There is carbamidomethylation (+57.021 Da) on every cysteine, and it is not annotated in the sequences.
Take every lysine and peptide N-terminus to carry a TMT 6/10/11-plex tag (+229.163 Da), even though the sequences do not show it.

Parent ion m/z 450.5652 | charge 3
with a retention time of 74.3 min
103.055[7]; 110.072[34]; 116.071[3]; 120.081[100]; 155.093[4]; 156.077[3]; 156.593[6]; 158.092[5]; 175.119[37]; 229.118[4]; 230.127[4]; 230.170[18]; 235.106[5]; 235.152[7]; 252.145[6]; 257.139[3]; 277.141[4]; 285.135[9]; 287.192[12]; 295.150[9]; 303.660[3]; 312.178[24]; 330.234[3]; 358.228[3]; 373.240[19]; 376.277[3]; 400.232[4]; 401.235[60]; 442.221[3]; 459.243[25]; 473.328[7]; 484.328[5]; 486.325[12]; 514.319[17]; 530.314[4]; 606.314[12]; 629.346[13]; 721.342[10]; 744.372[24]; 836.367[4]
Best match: GNLDDFFHR (very high, 99%)
Modified residues: only the fixed ones
Formula: C58[13C]4H89N16[15N]O17
Precursor error: +0.8 ppm
Intensity explained: 87%
Bonds covered: 8 of 8
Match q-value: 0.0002
Organism: Bos taurus
Stretches of unproven order: none
Explained peaks: [(175.119, "y(1)"), (312.178, "y(2)"), (156.593, "y(2)++"), (459.243, "y(3)"), (230.127, "y(3)++"), (606.314, "y(4)"), (303.660, "y(4)++"), (721.342, "y(5)"), (836.367, "y(6)"), (287.192, "b(1)"), (401.235, "b(2)"), (514.319, "b(3)"), (629.346, "b(4)"), (744.372, "b(5)"), (158.092, "y(1)-NH3"), (295.150, "y(2)-NH3"), (442.221, "y(3)-NH3"), (373.240, "a(2)"), (486.325, "a(3)"), (229.118, "int(LD)"), (257.139, "int(FH-CO)"), (285.135, "int(FH)"), (110.072, "Imm-H"), (120.081, "Imm-F"), (230.170, "whole tag")]

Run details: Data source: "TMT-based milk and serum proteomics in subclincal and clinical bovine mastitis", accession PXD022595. This one is from Bos taurus. BCA protein assay; 35 µg protein reduced (DTT), alkylated (IAA), acetone-precipitated, trypsin-digested; TMT sixplex labelling with pooled internal standard; DDA LC-MS/MS on Q Exactive. Sample details: material: serum. Protein cleavage by trypsin. Spectrometer: Q Exactive.